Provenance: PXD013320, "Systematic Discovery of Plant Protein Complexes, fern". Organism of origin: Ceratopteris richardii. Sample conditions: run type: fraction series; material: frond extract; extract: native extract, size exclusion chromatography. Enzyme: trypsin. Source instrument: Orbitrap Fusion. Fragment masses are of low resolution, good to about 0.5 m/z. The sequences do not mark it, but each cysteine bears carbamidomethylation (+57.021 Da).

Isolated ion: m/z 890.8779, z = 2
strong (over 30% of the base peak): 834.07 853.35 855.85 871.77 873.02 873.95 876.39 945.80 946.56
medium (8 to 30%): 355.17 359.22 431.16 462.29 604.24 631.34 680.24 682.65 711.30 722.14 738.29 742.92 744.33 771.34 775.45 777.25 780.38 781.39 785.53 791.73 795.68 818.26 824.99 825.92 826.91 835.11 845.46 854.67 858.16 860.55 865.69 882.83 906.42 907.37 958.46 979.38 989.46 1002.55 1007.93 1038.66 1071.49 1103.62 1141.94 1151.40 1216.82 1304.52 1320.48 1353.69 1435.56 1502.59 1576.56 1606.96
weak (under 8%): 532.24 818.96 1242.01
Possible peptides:
1. ISEGEDLMMENADNGR [90%]
Modified residues: none | Formula: C69H113N21O30S2 | Matched intensity: 12%
Interpreted peaks: 532.24: y(5), 775.45: y(7), 906.42: y(8), 834.07: y(15)++, 631.34: b(6), 744.33: b(7), 1320.48: b(12), 1435.56: b(13), 359.22: a(4)